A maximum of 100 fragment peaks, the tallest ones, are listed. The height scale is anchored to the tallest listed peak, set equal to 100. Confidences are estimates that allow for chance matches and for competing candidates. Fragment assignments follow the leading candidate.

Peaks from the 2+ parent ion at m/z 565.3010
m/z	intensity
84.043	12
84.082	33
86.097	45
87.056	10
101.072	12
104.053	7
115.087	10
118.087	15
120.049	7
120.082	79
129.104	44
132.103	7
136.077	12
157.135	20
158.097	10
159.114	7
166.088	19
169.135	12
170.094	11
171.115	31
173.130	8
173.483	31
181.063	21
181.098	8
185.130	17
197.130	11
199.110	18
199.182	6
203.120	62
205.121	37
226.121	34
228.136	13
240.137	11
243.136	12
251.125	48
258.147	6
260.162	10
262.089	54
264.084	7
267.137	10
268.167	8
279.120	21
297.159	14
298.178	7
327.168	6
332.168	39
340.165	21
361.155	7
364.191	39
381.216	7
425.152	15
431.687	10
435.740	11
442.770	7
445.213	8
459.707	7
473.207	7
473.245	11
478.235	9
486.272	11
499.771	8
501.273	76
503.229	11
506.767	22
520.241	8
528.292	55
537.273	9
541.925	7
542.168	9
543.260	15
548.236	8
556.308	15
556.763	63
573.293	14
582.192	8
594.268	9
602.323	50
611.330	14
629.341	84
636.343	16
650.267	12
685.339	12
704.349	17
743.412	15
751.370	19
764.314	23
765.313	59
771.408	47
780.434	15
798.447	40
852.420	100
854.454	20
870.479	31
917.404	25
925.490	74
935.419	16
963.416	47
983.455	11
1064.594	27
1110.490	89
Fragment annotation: 629.34 -> b6, 501.27 -> y5, 925.49 -> b9, 528.29 -> b5, 602.32 -> y6, 86.10 -> imm L/I, 798.45 -> y8, 332.17 -> b3, 205.12 -> y2, 854.45 -> b8, 157.14 -> a2, 185.13 -> b2, 780.43 -> y8-18, 118.09 -> y1, 297.16 -> internal PQA, 611.33 -> b6-18, 101.07 -> imm Q, 268.17 -> b3-64, 298.18 -> internal PVT, 104.05 -> imm M, 327.17 -> internal TPQ, 258.15 -> y3-18
Call: ALM(ox)PVTPQASV (confidence 0.99)
Modifications: oxidation on M3
Molecular formula: C49H84N12O16S
Error: +2.3 ppm
Matched intensity: 29%
Cleavages seen: 7 of 10
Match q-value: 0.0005
Species: Homo sapiens
Observed mass: 1128.587 Da
Likely interfering peptide: NM(ox)YPGANPTF [z=2] - 166.09 -> y1, 262.09 -> b2, 267.14 -> y2, 364.19 -> y3, 425.15 -> b3, 478.24 -> y4, 650.27 -> b6, 764.31 -> b7

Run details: Sample origin: Homo sapiens. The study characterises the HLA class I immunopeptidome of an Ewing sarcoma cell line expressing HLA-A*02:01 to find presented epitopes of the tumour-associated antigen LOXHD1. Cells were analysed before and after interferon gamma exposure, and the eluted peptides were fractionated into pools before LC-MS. Recorded for this sample: run type: fraction series; strain: SK-N-MC expressing HLA-A*02:01; material: cells; health: Ewing sarcoma; treatment: untreated; extract: HLA class I peptides (bb7.2 immunoprecipitation); fraction: 9. Which protease was used? None; the peptides were measured undigested. Instrument used: Orbitrap Fusion.